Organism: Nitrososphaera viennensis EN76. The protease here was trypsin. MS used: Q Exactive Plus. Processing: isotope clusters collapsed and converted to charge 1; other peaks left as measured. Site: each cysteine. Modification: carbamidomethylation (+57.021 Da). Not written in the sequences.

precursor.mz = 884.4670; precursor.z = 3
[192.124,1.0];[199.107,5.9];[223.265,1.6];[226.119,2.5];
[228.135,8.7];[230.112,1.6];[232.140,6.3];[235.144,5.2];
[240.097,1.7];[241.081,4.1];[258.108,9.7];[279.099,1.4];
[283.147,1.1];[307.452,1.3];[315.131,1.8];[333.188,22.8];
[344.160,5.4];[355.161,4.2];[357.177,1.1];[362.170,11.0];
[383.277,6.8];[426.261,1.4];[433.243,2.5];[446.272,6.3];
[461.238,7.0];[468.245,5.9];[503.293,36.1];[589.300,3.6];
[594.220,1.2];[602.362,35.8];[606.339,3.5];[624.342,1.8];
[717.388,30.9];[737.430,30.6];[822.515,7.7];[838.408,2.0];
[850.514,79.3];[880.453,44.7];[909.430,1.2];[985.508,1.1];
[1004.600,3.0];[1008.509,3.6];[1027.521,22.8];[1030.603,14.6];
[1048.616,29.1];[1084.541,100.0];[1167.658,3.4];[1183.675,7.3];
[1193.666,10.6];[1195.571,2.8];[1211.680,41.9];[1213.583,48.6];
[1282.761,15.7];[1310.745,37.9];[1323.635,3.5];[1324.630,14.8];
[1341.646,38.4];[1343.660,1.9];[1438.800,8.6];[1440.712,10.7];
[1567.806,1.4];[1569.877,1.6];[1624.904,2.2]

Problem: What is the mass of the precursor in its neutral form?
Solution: Result 2650.379 Da; calc: (m/z − 1.00728) × 3.

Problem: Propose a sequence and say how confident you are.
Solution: ILRPQEIPTYVQEGFYDVGITGR [99%]

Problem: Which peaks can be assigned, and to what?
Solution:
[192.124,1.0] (?);[199.107,5.9] (int(PT));[223.265,1.6] (?);[226.119,2.5] (int(PQ));
[228.135,8.7] (int(VQ));[230.112,1.6] (int(QE-CO));[232.140,6.3] (y2);[235.144,5.2] (?);
[240.097,1.7] (int(QE-H2O));[241.081,4.1] (?);[258.108,9.7] (int(QE));[279.099,1.4] (int(YD));
[283.147,1.1] (?);[307.452,1.3] (?);[315.131,1.8] (int(QEG));[333.188,22.8] (y3);
[344.160,5.4] (int(PTY-H2O));[355.161,4.2] (int(PQE));[357.177,1.1] (int(VQE));[362.170,11.0] (int(PTY));
[383.277,6.8] (b3);[426.261,1.4] (?);[433.243,2.5] (?);[446.272,6.3] (y4);
[461.238,7.0] (int(PTYV));[468.245,5.9] (int(PQEI));[503.293,36.1] (y5);[589.300,3.6] (int(PTYVQ));
[594.220,1.2] (?);[602.362,35.8] (y6);[606.339,3.5] (b10^2);[624.342,1.8] (?);
[717.388,30.9] (y7);[737.430,30.6] (b6);[822.515,7.7] (a7);[838.408,2.0] (?);
[850.514,79.3] (b7);[880.453,44.7] (y8);[909.430,1.2] (?);[985.508,1.1] (?);
[1004.600,3.0] (?);[1008.509,3.6] (?);[1027.521,22.8] (y9);[1030.603,14.6] (b9-H2O);
[1048.616,29.1] (b9);[1084.541,100.0] (y10);[1167.658,3.4] (?);[1183.675,7.3] (a10);
[1193.666,10.6] (b10-H2O);[1195.571,2.8] (y11-H2O);[1211.680,41.9] (b10);[1213.583,48.6] (y11);
[1282.761,15.7] (?);[1310.745,37.9] (b11);[1323.635,3.5] (y12-H2O);[1324.630,14.8] (?);
[1341.646,38.4] (y12);[1343.660,1.9] (?);[1438.800,8.6] (b12);[1440.712,10.7] (y13);
[1567.806,1.4] (?);[1569.877,1.6] (?);[1624.904,2.2] (?)

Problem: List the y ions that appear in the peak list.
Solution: y2, y3, y4, y5, y6, y7, y8, y9, y10, y11, y12 and y13.

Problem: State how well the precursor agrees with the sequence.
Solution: Referenced to the computed m/z of 884.4658, the error is +1.4 ppm.

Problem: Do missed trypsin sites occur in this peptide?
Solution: Zero missed sites.

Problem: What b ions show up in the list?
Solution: b3, b6, b7, b9, b10, b11 and b12.